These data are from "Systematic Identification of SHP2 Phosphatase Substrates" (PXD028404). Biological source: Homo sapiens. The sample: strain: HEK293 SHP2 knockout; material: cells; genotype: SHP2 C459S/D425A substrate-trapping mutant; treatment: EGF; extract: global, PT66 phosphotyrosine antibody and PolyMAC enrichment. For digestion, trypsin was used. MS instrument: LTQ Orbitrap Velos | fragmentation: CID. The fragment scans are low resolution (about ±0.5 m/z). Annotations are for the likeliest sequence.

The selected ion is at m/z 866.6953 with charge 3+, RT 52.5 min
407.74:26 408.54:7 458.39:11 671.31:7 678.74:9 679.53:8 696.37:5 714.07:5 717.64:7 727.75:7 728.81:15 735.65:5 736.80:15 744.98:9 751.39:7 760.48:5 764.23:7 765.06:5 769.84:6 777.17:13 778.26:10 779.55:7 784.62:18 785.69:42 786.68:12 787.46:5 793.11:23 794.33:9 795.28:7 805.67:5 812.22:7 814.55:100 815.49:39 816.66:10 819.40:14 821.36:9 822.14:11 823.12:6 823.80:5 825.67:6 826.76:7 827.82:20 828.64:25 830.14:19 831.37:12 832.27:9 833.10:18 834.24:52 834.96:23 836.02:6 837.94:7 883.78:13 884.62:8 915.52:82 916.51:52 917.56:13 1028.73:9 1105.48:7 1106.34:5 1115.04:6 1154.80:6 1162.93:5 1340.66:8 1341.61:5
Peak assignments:
- y6+, 814.55
- y6++, 407.74
- y7+, 915.52
- y7++, 458.39
- y8+, 1028.73
- b12++, 671.31
- b14++, 785.69
- b8-H3PO4+, 821.36
- b14-H3PO4++, 736.80
- y15++ or b16-H2O++, 883.78
- p-H3PO4+++, 834.24
- y6+ 13C, 815.49
- y7+ 13C, 916.51
Rank 1: LC[+58.0055]DFGS[+79.9663]ASHVADNDITPY[+79.9663]LVSR (70%); else LC[+58.0055]DFGS[+79.9663]ASHVADNDITPYLVS[+79.9663]R (15%)
Protein's organism: Homo sapiens
Neutral mass: 2597.064 Da